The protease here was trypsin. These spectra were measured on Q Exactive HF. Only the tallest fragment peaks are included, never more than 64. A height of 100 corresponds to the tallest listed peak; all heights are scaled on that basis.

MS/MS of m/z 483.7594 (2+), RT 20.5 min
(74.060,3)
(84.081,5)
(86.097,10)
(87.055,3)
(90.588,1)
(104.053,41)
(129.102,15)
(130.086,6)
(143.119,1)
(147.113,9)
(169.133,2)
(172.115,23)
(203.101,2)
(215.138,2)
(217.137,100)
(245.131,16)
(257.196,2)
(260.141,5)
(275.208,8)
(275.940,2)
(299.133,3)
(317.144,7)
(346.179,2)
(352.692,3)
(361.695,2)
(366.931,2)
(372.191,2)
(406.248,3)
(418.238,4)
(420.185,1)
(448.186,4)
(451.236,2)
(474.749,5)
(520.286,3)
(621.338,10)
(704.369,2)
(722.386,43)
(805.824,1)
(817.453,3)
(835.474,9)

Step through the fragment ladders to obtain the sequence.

Precursor at m/z 483.7594 and 2+, hence neutral mass 965.504 Da.

y ions in order from the C-terminus, measured from water plus a proton (19.018):
y1 147.113: +128.095 = K
y2 275.208: +128.095 = K
y3 406.248: +131.040 = M
y4 520.286: +114.038 = N
y5 621.338: +101.052 = T
y6 722.386: +101.048 = T
y7 835.474: +113.088 = L/I
Between the last y ion and the whole peptide (MH+): 131.04 = M

Reading the b ions from the N-terminus, with a proton (1.007) as the start:
b2 245.131: +244.124 = a gap that could be F + P, or L/I + M
b3 346.179: +101.048 = T

The match is MLTTNMKK (calculated mass 965.504 Da). Caveat: nothing in these steps tells L from I.

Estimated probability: 0.99
Peak identities: 74.06 = imm(T), 84.08 = imm(K-NH3), 86.10 = imm(L/I), 87.06 = imm(N), 104.05 = imm(M), 129.10 = y_1-H2O+, 130.09 = y_1-NH3+, 147.11 = y_1+, 203.10 = internal-TT, 215.14 = internal-LT, 217.14 = a_2+, 245.13 = b_2+, 257.20 = y_2-H2O+, 260.14 = internal-MK, 275.21 = y_2+, 299.13 = internal-TTN-H2O, 317.14 = internal-TTN, 346.18 = b_3+, 352.69 = y_6-H2O++, 361.70 = y_6++, 406.25 = y_3+, 418.24 = y_7++, 448.19 = internal-TTNM, 474.75 = p-H2O++, 520.29 = y_4+, 621.34 = y_5+, 704.37 = y_6-H2O+, 722.39 = y_6+, 817.45 = y_7-H2O+, 835.47 = y_7+